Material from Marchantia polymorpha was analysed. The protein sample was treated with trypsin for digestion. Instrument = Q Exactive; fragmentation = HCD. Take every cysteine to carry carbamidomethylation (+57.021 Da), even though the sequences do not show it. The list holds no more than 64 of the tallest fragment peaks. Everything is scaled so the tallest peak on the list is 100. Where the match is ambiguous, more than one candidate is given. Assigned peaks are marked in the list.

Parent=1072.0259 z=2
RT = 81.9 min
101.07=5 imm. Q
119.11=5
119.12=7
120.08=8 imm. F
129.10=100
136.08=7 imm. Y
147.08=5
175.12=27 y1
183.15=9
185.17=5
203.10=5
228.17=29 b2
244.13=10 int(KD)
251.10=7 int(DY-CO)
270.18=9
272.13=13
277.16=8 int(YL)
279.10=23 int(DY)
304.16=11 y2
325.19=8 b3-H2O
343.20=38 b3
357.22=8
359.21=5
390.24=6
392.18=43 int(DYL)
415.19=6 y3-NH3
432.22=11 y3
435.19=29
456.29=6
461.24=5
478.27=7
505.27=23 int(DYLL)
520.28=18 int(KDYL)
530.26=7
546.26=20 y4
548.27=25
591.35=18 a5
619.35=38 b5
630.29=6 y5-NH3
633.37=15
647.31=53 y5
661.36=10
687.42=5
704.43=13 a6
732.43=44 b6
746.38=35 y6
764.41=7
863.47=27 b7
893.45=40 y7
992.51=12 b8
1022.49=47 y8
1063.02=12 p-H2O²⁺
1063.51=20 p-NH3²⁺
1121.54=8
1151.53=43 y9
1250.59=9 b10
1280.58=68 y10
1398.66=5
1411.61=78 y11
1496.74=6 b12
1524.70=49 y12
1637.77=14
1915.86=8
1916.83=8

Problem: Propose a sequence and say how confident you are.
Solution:
  VKDYLLMEEEFVTNQER | 0.98

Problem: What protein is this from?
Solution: AAA+ ATPase domain-containing protein (AXG93_1952s1040, A0A176WL91), residues 72 to 88.